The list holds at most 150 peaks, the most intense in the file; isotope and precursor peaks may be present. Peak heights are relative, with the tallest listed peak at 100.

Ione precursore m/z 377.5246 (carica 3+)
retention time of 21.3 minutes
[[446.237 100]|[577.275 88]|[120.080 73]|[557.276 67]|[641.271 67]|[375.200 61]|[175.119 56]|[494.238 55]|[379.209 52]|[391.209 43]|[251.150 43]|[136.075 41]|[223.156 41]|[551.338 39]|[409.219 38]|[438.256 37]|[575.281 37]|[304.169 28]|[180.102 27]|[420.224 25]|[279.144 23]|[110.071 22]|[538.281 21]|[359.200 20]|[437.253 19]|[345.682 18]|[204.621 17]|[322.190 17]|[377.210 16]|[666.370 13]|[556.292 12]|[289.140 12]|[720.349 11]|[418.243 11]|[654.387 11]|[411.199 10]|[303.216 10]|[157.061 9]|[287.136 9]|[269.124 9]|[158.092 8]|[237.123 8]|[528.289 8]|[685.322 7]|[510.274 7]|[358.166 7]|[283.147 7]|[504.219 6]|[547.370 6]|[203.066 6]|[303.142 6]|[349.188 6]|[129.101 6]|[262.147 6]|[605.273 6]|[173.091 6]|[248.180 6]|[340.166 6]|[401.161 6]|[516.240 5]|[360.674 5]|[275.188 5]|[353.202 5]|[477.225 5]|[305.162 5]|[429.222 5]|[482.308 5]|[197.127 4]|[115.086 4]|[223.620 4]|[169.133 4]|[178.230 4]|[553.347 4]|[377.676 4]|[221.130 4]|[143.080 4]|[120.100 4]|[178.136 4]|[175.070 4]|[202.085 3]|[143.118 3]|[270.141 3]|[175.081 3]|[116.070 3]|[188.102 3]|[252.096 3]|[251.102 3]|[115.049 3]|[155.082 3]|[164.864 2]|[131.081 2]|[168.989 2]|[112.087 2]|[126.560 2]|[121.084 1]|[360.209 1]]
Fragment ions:
mz,ion
175.119,y1 +R
375.200,y3 +AE
188.102,y3++
446.237,y4 +A
223.620,y4++
575.281,y5 +E
251.150,b2 +HI
322.190,b3 +A
409.219,b4 +S
556.292,b5 +F
685.322,b6 +E
158.092,y1-NH3
287.136,y2-NH3
358.166,y3-NH3
557.276,y5-H2O
391.209,b4-H2O
538.281,b5-H2O
223.156,a2
528.289,a5
115.086,int(AA-CO)
143.080,int(AA)
110.071,imm H
112.087,imm R-NH3
120.080,imm F
121.084,imm F isotope
Call: HIASFEAAER
Estimated probability: 0.99
Molecular formula: C49H75N15O16
Mass error: +0.3 ppm
Share of listed intensity explained: 44%
Bonds covered: 7 of 9
Species: Drosophila melanogaster
Precursor neutral mass: 1129.552 Da
Stretches of unproven order: H1-I2, A8-E9

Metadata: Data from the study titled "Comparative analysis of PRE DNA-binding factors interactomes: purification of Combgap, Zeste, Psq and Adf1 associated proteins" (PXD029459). Organism of origin: Drosophila melanogaster. S2 nuclear extract immunoprecipitated with antibody-coupled protein A Sepharose, SDS elution, TCA precipitation, SDC reduction/alkylation, trypsin digestion, SDB-RPS StageTip cleanup; nanoLC C18 reverse phase, Orbitrap Fusion Lumos, DDA with HCD. Sample details: strain: S2 cells; material: nuclear extract; extract: immunoprecipitation eluate. Protein cleavage by trypsin. Spectrometer: Orbitrap Fusion Lumos.